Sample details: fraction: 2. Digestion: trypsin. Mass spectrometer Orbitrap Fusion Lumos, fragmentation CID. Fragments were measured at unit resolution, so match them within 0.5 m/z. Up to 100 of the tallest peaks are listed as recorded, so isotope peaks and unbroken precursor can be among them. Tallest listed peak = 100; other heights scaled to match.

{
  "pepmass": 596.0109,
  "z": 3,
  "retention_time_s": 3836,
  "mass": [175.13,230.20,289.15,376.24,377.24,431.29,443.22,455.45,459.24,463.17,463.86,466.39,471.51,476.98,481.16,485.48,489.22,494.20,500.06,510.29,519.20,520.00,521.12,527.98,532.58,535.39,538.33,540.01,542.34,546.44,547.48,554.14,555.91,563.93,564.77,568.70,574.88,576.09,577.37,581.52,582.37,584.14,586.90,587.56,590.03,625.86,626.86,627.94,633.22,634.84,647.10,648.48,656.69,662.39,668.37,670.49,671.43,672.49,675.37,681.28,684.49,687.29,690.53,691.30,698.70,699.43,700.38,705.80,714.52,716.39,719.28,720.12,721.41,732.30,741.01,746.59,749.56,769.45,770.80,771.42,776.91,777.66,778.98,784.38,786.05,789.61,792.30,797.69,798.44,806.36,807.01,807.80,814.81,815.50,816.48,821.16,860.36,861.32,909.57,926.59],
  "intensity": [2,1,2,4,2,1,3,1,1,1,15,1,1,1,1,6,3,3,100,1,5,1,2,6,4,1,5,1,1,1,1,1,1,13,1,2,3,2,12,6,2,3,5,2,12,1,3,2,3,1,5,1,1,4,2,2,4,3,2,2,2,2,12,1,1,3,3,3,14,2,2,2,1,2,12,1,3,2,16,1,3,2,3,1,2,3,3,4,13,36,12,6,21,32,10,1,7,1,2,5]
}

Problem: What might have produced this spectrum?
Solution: [Acetyl]-MDTSRVQPIK[TMT6plex]LAR (confidence 99%)

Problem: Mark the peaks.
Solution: 175.13 y1+; 463.86 y6++; 500.06 y11+++; 527.98 y7++; 577.37 y8++; 590.03 parent-H2O+++; 633.22 b5+; 714.52 b10++; 749.56 y11++; 770.80 b11++; 806.36 b12++; 860.36 b7+; 861.32 b7+ isotope; 926.59 y6+

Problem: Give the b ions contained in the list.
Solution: b5, b7, b10, b11 and b12.

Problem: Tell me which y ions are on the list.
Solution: y1, y6, y7, y8 and y11.

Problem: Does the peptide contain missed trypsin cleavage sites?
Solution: 2: after R5 and K10.

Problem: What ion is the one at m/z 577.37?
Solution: Peak at m/z 577.37, assigned y8++: the last 8 residues (VQPIKLAR), charge 2+.